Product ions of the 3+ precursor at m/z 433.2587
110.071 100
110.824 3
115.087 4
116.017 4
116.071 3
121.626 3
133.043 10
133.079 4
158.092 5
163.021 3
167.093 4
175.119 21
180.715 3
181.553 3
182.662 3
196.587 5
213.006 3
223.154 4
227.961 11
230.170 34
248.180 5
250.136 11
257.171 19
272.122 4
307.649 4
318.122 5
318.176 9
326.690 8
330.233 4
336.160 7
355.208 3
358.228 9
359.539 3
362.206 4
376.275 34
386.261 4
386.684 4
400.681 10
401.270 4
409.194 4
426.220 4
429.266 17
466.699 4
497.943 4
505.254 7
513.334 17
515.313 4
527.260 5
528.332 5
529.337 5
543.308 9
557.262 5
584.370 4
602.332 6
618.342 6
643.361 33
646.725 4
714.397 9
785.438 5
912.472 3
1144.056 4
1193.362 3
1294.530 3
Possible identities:
- (tmt)-QAVDAAHK(tmt), 99%
PTMs: a TMT 6/10/11-plex tag on the N-terminus and a TMT 6/10/11-plex tag on K8; Molecular formula: C51[13C]8H98N14[15N]2O16; Theoretical neutral mass: 1296.7556 Da; Error: -1.0 ppm; Bonds covered: 7 of 7
Peak labels: y1 376.275 | y2 513.334 | y2²⁺ 257.171 | y3 584.370 | b1 358.228 | b2 429.266 | b3 528.332 | b4 643.361 | b5 714.397 | b6 785.438 | a1 330.233 | a2 401.270 | immonium H 110.071 | intact tag 230.170

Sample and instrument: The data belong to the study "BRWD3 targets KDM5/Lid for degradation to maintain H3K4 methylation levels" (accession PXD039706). Species of origin: Drosophila melanogaster. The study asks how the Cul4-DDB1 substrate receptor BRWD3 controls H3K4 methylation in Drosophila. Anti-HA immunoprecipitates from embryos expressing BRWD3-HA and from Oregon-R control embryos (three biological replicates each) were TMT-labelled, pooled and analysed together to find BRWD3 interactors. Digested with trypsin. Spectra were recorded on Orbitrap Fusion using HCD fragmentation.